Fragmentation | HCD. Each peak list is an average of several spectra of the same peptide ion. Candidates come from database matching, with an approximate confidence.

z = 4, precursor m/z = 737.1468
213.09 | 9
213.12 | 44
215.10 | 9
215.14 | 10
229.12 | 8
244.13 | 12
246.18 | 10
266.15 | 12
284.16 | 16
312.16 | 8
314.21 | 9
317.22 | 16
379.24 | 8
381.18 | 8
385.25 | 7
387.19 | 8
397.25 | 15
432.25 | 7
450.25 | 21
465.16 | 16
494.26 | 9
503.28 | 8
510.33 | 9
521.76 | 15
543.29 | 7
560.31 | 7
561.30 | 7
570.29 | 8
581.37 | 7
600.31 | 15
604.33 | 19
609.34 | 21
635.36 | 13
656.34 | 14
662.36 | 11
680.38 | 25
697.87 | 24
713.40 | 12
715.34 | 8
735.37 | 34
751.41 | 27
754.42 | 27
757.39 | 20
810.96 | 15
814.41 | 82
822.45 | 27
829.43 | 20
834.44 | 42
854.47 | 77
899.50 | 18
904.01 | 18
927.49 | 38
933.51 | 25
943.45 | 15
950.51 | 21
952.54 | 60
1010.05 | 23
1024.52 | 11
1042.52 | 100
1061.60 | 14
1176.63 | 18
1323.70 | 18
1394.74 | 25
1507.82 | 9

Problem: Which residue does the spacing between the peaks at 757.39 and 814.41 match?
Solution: The residue matching the gap of 57.02 is glycine (G), residue mass 57.02.

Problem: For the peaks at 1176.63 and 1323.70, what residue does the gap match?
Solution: A residue mass of 147.07, that of phenylalanine (F), matches the observed gap of 147.07.

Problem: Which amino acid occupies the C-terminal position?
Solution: It is lysine (K).

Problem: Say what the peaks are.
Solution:
246.18: y2
317.22: y3
432.25: y4
503.28: y5
604.33: y6
735.37: y7
834.44: y8
933.51: y9
1061.60: y10
1176.63: y11
1323.70: y12
662.36: y12(2+)
1394.74: y13
697.87: y13(2+)
1507.82: y14
754.42: y14(2+)
810.96: y15(2+)
854.47: y16(2+)
904.01: y17(2+)
952.54: y18(2+)
635.36: y18(3+)
1010.05: y19(2+)
215.10: b2
656.34: b6
757.39: b7
814.41: b8
927.49: b9
1042.52: b10
521.76: b10(2+)
570.29: b11(2+)
1024.52: b10-18
899.50: a9
213.09: DP internal
229.12: ID internal
244.13: DK internal
266.15: PVS-18 internal
284.16: PVS internal
312.16: DPV internal
314.21: SLI internal
385.25: SLIA internal
387.19: TGID internal
397.25: PVSL internal
510.33: PVSLI internal
581.37: PVSLIA internal

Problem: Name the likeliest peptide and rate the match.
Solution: VDVRDATGIDPVSLIAFDKVVMTADAVK (firm, 99%)

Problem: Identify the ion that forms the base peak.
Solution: At m/z 1042.52: b10, corresponding to the first 10 residues (VDVRDATGID), charge 1+.

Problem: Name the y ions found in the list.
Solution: y2, y3, y4, y5, y6, y7, y8, y9, y10, y11, y12, y13, y14, y15, y16, y17, y18 and y19.

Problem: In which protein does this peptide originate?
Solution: Large ribosomal subunit protein uL4 (rplD, P60723), residues 167 to 194.

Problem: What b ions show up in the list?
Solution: b2, b6, b7, b8, b9, b10 and b11.